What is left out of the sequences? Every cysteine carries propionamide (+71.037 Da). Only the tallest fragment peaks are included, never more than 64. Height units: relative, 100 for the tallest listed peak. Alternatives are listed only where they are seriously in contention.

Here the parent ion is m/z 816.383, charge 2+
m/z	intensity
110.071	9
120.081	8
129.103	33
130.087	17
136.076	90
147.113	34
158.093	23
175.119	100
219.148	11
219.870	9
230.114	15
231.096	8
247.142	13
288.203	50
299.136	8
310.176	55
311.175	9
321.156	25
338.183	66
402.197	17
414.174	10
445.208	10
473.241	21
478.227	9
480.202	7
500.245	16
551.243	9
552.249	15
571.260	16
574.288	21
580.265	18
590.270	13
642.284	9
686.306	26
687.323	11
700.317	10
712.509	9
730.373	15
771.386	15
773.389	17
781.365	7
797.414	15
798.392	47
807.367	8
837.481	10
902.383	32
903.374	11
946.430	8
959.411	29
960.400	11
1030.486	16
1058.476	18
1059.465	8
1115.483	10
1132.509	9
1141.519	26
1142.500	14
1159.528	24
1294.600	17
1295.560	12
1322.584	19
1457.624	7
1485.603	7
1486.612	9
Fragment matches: 147.11 -> y1 +K, 310.18 -> y2 +Y, 473.24 -> y3 +Y, 574.29 -> y4 +T, 730.37 -> y6 +GV, 1132.51 -> y10, 500.25 -> b4, 686.31 -> b6 +AD, 902.38 -> b8 +TD, 959.41 -> b9 +G, 480.20 -> b9(2+), 1058.48 -> b10 +V, 1159.53 -> b11 +T, 580.27 -> b11(2+), 1322.58 -> b12 +Y, 129.10 -> y1-H2O, 130.09 -> y1-NH3, 1115.48 -> y10-NH3, 1141.52 -> b11-H2O, 1142.50 -> b11-NH3, 571.26 -> b11-H2O(2+), 1030.49 -> a10, 1294.60 -> a12, 807.37 -> prec-H2O(2+), 136.08 -> immonium Y
Ranked matches: {"VREDADTDGVTYYK": 0.99}
Modifications: none
Chemical formula: C70H106N18O27
Calculated mass: 1630.7475 Da
Intensity explained: 47%
Bond coverage: 8 of 13
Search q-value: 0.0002
Neutral mass: 1630.751 Da
Order not shown by the fragments: V1-D4, A5-D6, T7-D8

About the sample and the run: Digestion protease: trypsin. Instrument: Q Exactive.